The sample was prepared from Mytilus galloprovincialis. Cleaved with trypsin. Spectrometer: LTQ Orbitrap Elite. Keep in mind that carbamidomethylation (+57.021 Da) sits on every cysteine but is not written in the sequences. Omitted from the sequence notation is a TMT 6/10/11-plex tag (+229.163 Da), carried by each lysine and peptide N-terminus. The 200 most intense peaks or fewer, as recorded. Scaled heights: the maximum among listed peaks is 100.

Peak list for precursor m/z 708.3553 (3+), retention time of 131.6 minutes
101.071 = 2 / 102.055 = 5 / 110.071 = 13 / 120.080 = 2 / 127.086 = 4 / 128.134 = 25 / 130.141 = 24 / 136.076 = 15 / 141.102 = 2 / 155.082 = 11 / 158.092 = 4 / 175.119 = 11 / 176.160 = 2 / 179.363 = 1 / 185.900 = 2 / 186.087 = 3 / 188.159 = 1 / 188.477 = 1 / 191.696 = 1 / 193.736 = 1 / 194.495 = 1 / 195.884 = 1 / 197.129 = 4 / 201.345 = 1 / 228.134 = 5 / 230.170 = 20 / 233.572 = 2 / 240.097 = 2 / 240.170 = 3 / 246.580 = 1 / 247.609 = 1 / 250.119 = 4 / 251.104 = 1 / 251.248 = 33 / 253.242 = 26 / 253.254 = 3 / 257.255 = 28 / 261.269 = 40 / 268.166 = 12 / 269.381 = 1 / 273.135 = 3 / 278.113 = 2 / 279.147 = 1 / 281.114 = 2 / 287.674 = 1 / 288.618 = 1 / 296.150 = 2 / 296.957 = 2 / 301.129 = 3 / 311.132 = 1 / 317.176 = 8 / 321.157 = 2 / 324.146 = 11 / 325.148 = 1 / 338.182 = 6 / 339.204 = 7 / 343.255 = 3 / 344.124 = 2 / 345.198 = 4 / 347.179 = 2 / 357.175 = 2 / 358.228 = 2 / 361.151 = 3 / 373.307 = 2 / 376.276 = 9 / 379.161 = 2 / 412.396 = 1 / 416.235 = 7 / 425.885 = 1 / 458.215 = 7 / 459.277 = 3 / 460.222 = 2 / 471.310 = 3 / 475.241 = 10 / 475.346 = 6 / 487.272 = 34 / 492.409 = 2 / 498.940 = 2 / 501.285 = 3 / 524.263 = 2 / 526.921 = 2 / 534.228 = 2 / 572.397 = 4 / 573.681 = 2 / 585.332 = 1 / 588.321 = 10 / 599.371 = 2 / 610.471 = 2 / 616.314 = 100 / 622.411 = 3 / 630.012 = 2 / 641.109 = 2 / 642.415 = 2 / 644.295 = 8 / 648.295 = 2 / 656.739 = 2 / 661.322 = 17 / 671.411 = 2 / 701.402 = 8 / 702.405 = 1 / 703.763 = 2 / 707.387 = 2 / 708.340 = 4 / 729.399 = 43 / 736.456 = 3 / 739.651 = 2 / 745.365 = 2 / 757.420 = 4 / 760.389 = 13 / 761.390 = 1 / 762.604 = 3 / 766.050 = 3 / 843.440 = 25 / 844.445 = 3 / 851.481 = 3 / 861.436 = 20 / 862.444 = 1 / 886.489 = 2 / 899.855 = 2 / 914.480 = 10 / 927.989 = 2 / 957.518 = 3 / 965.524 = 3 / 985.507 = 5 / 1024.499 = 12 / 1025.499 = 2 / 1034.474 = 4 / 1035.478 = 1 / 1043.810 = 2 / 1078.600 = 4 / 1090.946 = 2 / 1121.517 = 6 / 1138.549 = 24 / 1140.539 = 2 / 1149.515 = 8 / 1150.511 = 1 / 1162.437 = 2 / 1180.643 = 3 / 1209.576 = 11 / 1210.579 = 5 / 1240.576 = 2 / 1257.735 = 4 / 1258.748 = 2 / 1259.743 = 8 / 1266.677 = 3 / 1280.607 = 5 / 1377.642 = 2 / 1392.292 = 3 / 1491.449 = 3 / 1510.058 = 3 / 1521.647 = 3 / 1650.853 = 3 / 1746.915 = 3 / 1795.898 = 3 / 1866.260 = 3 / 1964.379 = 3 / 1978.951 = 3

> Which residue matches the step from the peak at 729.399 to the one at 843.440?
Observed 114.041, residue mass 114.043, matched to asparagine (N).

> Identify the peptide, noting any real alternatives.
DAAELNAANYTVWHYR
Chance of being right: 0.99

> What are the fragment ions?
616.31,b4+
729.40,b5+
487.27,b3+
128.13,reporter ion
843.44,b6+
130.14,reporter ion
1138.55,y8+
230.17,whole tag
861.44,y6+
661.32,y4+
136.08,imm(Y)
110.07,imm(H)
760.39,y5+
1024.50,y7+
1209.58,y9+
324.15,int WH
175.12,y1+
588.32,a4+
475.24,y3+
914.48,b7+
701.40,a5+
644.30,y4-NH3+
416.24,b2+
458.22,y3-NH3+
338.18,y2+
1121.52,y8-NH3+
1210.58,y9+ isotope
228.13,int LN
985.51,b8+
102.06,imm(E)
1280.61,y10+
345.20,b1+
158.09,y1-NH3+
250.12,int NY-CO
361.15,int NYT-H2O
459.28,a3+
273.14,int HY-CO
844.45,b6+ isotope
957.52,a8+
301.13,int HY
186.09,int NA
321.16,y2-NH3+
1377.64,y11-NH3+
524.26,int TVWH
357.18,int ELN
886.49,a7+
745.37,y12-H2O++
278.11,int NY
296.15,int WH-CO
379.16,int NYT
1025.50,y7+ isotope
761.39,y5+ isotope
862.44,y6+ isotope
325.15,int WH isotope
702.41,a5+ isotope

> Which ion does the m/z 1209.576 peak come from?
Peak m/z 1209.576 -> y9+: the last 9 residues (ANYTVWHYR), charge 1+.